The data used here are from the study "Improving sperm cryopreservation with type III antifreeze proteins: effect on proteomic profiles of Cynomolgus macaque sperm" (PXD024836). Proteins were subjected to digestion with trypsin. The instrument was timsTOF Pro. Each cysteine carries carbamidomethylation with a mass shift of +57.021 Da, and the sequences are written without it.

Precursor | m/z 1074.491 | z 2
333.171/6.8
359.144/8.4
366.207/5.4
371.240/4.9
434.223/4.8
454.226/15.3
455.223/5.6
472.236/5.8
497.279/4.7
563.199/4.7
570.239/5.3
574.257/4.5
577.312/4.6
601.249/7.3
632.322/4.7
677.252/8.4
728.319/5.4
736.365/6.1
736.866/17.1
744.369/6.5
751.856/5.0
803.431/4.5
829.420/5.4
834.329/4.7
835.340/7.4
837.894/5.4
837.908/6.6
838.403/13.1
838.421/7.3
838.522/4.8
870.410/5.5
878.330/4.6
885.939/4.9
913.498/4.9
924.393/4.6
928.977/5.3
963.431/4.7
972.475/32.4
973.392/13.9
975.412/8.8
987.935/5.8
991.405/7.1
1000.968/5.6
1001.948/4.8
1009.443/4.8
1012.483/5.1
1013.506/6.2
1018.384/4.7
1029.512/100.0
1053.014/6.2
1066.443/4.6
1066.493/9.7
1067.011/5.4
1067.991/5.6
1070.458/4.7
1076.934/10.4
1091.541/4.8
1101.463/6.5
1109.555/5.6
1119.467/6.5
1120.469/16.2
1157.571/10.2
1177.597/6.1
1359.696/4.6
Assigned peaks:
* 333.171 = y3+
* 434.223 = y4+
* 1029.512 = y9+
* 1157.571 = y10+
* 736.365 = y13++
* 677.252 = b6+
* 878.330 = b8+
* 991.405 = b9+
* 1119.467 = b10+
* 1012.483 = y9-NH3+
* 973.392 = b9-H2O+
* 1101.463 = b10-H2O+
* 366.207 = int. PPK(carb)
Proposed sequence: DAVMEMNSIQPPK(carb)ETTTNV (0.40)
Observed mass: 2146.967 Da